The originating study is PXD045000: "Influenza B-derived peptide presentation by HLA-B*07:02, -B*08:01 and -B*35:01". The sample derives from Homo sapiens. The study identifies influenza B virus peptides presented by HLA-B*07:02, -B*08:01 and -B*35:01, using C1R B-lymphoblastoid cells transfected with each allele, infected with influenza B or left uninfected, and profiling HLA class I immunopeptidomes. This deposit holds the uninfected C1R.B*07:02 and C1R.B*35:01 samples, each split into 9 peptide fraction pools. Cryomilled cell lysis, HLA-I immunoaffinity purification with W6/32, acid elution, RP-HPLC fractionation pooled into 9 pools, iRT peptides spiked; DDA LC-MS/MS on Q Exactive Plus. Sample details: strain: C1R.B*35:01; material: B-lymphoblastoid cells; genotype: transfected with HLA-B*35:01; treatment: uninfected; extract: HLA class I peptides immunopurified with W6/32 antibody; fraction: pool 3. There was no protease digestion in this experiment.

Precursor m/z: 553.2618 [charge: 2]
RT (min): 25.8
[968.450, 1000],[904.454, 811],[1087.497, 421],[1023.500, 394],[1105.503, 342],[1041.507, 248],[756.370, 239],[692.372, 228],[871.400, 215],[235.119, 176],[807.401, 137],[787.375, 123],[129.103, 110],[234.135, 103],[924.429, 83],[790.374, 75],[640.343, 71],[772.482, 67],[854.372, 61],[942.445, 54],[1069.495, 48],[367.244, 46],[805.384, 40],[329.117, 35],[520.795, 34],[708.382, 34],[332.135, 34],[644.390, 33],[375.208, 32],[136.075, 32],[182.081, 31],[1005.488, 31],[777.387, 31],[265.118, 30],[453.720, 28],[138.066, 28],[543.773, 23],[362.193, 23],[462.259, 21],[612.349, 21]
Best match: HPDSRAIM[+15.9949]Y
Estimated confidence: confident, 99%
Elemental formula: C47H72N14O15S
Matched intensity: 64%
Cleavages seen: 5 of 8
Protein match: DNA mismatch repair protein Msh6 (MSH6, P52701)
Organism: Homo sapiens
Observed mass: 1104.509 Da
Ions assigned:
136.075: Y immonium
182.081: y1
235.119: b2
265.118: y2-CH4SO
329.117: y2
332.135: b3-H2O
453.720: b8-H2O++
640.343: int PDSRAI
692.372: y6-CH4SO
756.370: y6
807.401: y7-CH4SO
854.372: y7-NH3
871.400: y7
904.454: y8-CH4SO
924.429: b8
968.450: y8
1105.503: prec